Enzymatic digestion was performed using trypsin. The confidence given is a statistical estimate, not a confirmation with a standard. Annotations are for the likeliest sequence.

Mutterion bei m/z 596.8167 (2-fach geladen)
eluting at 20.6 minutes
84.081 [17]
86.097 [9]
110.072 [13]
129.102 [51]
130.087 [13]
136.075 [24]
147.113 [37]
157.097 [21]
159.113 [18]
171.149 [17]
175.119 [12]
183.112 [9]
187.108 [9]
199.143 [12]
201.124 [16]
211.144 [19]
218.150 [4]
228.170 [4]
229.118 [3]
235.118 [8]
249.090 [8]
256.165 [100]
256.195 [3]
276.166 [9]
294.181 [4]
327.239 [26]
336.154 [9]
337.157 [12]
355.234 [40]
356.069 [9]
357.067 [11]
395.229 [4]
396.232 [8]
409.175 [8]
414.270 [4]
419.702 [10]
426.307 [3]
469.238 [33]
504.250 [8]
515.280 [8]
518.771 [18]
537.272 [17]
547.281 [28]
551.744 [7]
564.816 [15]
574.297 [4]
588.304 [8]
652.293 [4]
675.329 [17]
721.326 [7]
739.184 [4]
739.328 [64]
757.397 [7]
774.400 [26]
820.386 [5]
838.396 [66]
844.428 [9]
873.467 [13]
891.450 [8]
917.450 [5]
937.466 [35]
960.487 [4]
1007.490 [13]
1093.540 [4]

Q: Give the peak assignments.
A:
147.113,y1
409.175,y3
537.272,y4
652.293,y5
739.328,y6
838.396,y7
419.702,y7²⁺
937.466,y8
469.238,y8²⁺
518.771,y9²⁺
547.281,y10²⁺
157.097,b2
256.165,b3
355.234,b4
130.087,y1-NH3
675.329,y6-CH4SO
774.400,y7-CH4SO
820.386,y7-H2O
873.467,y8-CH4SO
515.280,y10-CH4SO²⁺
129.102,a2
228.170,a3
327.239,a4
564.816,prec-CH4SO²⁺
588.304,prec-NH3²⁺
159.113,int. VS-CO
171.149,int. VV-CO
187.108,int. VS
199.143,int. VV
84.081,imm K-NH3

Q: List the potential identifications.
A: VGVVVSDKM(+15.99)DK
Reliability: 99%

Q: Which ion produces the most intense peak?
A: m/z: 256.165 | Ion: b3 | Description: the first 3 residues (VGV), charge 1+

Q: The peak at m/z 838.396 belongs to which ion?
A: The signal at m/z 838.396 corresponds to y7, namely the last 7 residues (VSDKMDK), charge 1+.

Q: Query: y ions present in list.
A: y1, y3, y4, y5, y6, y7, y8, y9 and y10.